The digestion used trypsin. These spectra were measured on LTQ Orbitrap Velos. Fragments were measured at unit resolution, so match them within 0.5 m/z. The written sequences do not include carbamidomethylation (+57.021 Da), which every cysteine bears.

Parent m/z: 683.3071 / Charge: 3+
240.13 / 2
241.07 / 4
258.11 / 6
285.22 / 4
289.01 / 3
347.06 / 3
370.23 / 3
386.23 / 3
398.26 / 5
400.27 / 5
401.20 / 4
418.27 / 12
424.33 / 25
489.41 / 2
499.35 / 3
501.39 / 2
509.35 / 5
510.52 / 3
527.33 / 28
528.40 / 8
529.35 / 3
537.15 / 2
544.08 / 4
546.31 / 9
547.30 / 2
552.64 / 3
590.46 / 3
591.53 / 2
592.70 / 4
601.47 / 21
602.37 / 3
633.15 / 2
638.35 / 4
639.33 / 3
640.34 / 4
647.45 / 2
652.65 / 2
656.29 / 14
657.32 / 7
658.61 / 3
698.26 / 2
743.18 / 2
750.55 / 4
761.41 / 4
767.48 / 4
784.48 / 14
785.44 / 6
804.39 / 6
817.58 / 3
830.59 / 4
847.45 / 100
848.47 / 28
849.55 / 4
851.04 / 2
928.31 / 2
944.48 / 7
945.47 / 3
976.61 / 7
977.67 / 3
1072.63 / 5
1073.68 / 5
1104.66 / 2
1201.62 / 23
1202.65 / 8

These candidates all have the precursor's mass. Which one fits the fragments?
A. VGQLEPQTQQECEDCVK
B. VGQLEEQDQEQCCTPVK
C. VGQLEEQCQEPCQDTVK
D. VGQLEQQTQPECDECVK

Answer: C
The b and y ions that match come to 4 for A, 7 for B, 18 for C and 5 for D.

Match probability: 99%
Fragment annotation:
m/z 847.45: y7
m/z 527.33: b5
m/z 848.47: y7 iso1
m/z 424.33: y7^2+
m/z 1201.62: b10
m/z 601.47: b10^2+
m/z 784.48: b7
m/z 656.29: b6
m/z 528.40: b5 iso1
m/z 1202.65: b10 iso1
m/z 976.61: y8
m/z 944.48: b8
m/z 657.32: b6 iso1
m/z 785.44: b7 iso1
m/z 509.35: b5-H2O
m/z 398.26: b4
m/z 1072.63: b9
m/z 638.35: b6-H2O
m/z 750.55: y6
m/z 761.41: y12^2+
m/z 285.22: b3
m/z 590.46: y5
m/z 977.67: y8 iso1
m/z 945.47: b8 iso1
m/z 1104.66: y9